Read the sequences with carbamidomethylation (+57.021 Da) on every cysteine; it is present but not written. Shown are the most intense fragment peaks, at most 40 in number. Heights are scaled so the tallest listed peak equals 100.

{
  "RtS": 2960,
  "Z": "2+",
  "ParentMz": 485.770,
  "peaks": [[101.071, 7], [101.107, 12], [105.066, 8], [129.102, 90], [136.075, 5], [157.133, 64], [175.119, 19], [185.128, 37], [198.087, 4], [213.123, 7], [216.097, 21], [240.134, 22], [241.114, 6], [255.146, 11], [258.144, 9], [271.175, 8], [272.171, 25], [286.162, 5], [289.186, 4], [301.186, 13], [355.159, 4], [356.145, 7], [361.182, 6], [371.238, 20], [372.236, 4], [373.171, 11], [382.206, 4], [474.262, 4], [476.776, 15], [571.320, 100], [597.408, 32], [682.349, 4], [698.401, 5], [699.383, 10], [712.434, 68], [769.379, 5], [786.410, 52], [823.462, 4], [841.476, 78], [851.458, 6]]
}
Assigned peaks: immonium Q at 101.071, a2 at 157.133, y1 at 175.119, b2 at 185.128, y5++ at 286.162, y3 at 361.182, b4-H2O at 382.206, y4 at 474.262, y5 at 571.320, y6-NH3 at 682.349, y6 at 699.383, y7-NH3 at 769.379, y7 at 786.410
Interpretation: ALSQPLADR
Confidence in the match: confident, 99%
Modifications: none
Molecular formula: C41H71N13O14
Theoretical neutral mass: 969.5243 Da
Matched intensity: 39%
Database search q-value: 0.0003
Order not fixed by the main ion series: A1-L2, A7-D8
Probable second peptide in the scan: KEDLLVPR [z=2] - b2 at 258.144, y2 at 272.171, y3 at 371.238, b3 at 373.171, y5 at 597.408, y6 at 712.434, y7 at 841.476

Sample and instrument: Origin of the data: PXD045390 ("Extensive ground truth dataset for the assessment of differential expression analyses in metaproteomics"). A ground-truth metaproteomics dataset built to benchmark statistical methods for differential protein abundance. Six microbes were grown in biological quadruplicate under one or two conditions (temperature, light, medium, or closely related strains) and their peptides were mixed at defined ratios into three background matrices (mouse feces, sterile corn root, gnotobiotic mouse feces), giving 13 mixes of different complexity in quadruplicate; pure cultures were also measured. Digested with trypsin. Recorded with HCD fragmentation (instrument: Orbitrap Exploris 480).